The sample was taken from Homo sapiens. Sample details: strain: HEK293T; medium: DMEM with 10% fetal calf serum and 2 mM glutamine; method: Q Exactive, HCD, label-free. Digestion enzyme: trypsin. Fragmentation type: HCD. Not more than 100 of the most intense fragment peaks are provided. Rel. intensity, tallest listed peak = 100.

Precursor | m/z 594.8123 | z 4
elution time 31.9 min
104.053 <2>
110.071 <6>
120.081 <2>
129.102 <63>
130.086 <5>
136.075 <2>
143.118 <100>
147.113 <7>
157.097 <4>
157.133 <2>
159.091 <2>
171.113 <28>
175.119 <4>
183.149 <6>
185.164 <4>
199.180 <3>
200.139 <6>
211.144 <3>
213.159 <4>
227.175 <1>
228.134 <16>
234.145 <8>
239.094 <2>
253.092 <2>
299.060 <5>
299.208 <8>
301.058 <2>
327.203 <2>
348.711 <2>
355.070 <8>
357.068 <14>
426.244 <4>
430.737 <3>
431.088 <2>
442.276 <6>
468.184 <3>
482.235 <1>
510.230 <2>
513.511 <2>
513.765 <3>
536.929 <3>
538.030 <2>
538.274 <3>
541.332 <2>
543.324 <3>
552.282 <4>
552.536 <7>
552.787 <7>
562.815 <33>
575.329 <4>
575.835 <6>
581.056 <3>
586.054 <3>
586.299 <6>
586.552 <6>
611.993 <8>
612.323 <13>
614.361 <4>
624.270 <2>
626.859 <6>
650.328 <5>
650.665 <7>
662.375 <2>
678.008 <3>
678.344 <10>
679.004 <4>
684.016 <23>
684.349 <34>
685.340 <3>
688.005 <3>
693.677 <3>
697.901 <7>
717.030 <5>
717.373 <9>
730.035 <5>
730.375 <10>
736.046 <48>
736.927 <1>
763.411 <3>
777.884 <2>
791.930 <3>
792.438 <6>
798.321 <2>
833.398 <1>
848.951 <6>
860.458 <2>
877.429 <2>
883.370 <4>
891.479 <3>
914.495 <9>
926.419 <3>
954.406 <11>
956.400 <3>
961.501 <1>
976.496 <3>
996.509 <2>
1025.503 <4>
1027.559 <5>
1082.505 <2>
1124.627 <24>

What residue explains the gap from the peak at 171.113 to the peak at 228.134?
gap=57.021; residue=glycine (G); residue mass=57.021

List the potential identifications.
GLGVTDHNGMAAKPLGC(cam)RPPISK
How sure: almost certain, 99%

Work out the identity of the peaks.
immonium M (104.053), immonium H (110.071), y1-H2O (129.102), y1-NH3 (130.086), a2 (143.118), y1 (147.113), GV internal (157.097), b2 (171.113), PL-CO internal (183.149), a3 (200.139), PL internal (211.144), b3 (228.134), y2 (234.145), DH internal (253.092), a4 (299.208), b4 (327.203), TDHN internal (468.184), y20++++ (538.030), y5 (541.332), y21++++ (552.282), y21++++ iso1 (552.536), y21++++ iso2 (552.787), y10++ (562.815), y17+++ (611.993), y17+++ iso1 (612.323), y11++ (626.859), y18+++ (650.328), y18+++ iso1 (650.665), y12++ (662.375), y19+++ (684.016), y19+++ iso1 (684.349), y13++ (697.901), y20+++ (717.030), y21+++ (736.046), y14++ (763.411), y15++ (791.930), y15++ iso1 (792.438), b9-H2O (833.398), y16++ (848.951), y8 (914.495), y19++ (1025.503), y9 (1027.559), y10 (1124.627)